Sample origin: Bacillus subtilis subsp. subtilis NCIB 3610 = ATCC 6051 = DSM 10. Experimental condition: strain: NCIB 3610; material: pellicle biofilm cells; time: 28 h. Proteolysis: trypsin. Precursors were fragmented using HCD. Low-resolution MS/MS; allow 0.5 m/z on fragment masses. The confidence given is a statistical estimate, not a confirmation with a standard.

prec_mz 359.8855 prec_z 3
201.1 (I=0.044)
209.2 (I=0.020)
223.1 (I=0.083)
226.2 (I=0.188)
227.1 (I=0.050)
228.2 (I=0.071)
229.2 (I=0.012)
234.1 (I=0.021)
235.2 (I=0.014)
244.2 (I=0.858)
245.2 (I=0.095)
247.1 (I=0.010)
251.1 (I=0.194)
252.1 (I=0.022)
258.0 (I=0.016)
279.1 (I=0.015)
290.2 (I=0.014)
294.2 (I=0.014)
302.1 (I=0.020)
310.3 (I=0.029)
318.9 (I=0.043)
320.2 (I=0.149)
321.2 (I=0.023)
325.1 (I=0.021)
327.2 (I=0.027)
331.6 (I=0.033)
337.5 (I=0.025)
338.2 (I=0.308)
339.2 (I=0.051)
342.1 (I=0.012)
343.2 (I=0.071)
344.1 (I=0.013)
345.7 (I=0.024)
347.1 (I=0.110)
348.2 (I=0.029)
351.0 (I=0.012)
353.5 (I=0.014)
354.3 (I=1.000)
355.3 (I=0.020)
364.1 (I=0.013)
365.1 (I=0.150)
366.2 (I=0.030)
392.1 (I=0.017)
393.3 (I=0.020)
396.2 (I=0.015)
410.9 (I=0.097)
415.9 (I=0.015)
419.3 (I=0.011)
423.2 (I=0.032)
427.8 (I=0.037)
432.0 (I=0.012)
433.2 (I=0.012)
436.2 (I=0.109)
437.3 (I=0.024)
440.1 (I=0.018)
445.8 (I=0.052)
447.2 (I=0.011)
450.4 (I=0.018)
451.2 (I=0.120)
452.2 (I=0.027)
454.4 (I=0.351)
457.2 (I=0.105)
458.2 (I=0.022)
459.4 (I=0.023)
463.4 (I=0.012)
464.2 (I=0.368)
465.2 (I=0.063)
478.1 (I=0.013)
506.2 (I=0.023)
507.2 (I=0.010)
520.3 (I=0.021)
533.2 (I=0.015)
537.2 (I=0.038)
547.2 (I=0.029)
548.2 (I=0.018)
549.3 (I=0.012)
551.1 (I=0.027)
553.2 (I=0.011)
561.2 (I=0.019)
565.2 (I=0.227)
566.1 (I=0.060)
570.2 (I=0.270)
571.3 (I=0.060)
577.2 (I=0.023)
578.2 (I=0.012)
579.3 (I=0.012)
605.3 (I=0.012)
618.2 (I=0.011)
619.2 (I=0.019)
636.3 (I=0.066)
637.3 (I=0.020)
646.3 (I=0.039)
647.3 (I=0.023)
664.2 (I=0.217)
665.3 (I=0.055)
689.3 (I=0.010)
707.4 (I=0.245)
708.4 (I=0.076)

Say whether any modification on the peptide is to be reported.
No, none.

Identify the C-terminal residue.
Lysine, symbol K.

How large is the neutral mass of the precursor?
1076.635 Da, i.e. (m/z − 1.00728) × 3.

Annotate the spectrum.
226.2 [y2-H2O] | 244.2 [y2] | 343.2 [y3] | 354.3 [y6²⁺] | 410.9 [y7²⁺] | 454.4 [y8²⁺] | 457.2 [y4] | 458.2 [y4 iso1] | 570.2 [y5] | 571.3 [y5 iso1] | 707.4 [y6] | 708.4 [y6 iso1]

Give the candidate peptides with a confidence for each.
GISLHLNVPK
ID confidence: 99%
Other candidates: none

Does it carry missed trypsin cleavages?
No missed cleavages.

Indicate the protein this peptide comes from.
Alkaline phosphatase synthesis sensor protein PhoR (phoR, P23545), residues 447 to 456.

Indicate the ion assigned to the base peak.
You are looking at y6²⁺ at m/z 354.3, which corresponds to the last 6 residues (HLNVPK), charge 2+.

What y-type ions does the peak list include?
y2, y3, y4, y5, y6, y7 and y8.